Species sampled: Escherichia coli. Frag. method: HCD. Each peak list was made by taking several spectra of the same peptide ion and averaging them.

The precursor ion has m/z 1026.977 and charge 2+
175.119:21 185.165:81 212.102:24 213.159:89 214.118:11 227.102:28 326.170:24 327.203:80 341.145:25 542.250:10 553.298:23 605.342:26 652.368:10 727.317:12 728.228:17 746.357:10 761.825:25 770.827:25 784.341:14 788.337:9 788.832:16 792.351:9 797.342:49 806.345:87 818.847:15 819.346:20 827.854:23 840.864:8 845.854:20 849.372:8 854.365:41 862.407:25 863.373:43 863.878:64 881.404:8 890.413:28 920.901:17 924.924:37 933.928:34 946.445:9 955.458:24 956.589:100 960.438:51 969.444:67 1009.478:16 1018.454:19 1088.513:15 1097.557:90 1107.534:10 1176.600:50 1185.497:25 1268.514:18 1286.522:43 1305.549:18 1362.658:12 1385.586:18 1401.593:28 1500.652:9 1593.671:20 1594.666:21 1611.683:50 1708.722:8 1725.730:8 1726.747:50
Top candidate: IVNPEVTDKNHDESSNSAP
Match confidence: 99%
Bonds covered: 10 of 18 | Protein match: Bifunctional NAD(P)H-hydrate repair enzyme Nnr (nnr, P31806) | Protein positions: 497-515
Fragment matches:
175.119 21 none
185.165 81 a2+
212.102 24 int(NP)
213.159 89 b2+
214.118 11 int(VN)
227.102 28 int(PE)
326.170 24 int(PEV)
327.203 80 b3+
341.145 25 int(NPE)
542.250 10 int(PEVTD)
553.298 23 b5+
605.342 26 none
652.368 10 b6+
727.317 12 none
728.228 17 none
746.357 10 b13++
761.825 25 none
770.827 25 none
784.341 14 none
788.337 9 none
788.832 16 none
792.351 9 none
797.342 49 none
806.345 87 none
818.847 15 none
819.346 20 none
827.854 23 none
840.864 8 none
845.854 20 none
849.372 8 none
854.365 41 none
862.407 25 none
863.373 43 none
863.878 64 y16++
881.404 8 b16-H2O++
890.413 28 b16++
920.901 17 y17++
924.924 37 b17-H2O++
933.928 34 b17++
946.445 9 none
955.458 24 none
956.589 100 none
960.438 51 b18-H2O++
969.444 67 b18++
1009.478 16 none
1018.454 19 precursor-NH3++
1088.513 15 none
1097.557 90 none
1107.534 10 none
1176.600 50 none
1185.497 25 y11+
1268.514 18 none
1286.522 43 none
1305.549 18 none
1362.658 12 b12+
1385.586 18 none
1401.593 28 y13+
1500.652 9 y14+
1593.671 20 none
1594.666 21 none
1611.683 50 y15-H2O+
1708.722 8 y16-H2O+
1725.730 8 none
1726.747 50 y16+